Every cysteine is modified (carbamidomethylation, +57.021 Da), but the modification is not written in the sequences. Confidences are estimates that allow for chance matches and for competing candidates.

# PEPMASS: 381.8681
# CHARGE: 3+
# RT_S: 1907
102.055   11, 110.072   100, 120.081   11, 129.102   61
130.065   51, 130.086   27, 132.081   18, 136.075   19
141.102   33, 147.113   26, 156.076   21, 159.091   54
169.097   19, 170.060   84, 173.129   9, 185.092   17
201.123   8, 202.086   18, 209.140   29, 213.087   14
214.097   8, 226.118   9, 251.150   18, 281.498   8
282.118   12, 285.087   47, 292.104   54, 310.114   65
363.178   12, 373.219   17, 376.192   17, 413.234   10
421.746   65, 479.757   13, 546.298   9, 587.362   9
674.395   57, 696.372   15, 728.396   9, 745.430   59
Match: WDPASGRVQK
Confidence in the match: secure, 99%
Elemental formula: C50H78N16O15 | Theoretical neutral mass: 1142.5833 Da | Error: -0.7 ppm | Matched intensity: 36% | Cleavages seen: 5 of 9 | Protein: Collagen alpha-1(XII) chain (COL12A1, Q99715) | Residues: 1773-1782 | Neutral mass: 1142.582 Da
Annotated peaks:
129.102: y1-H2O+
130.086: y1-NH3+
147.113: y1+
159.091: Imm-W
281.498: y8+++
373.219: y7++
376.192: parent-NH3+++
413.234: y8-NH3++
421.746: y8++
587.362: y5+
674.395: y6+
745.430: y7+

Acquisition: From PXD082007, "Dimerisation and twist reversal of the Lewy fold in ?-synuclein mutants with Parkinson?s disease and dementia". The sample originates from Homo sapiens. The protease used was trypsin. Fragmented using HCD.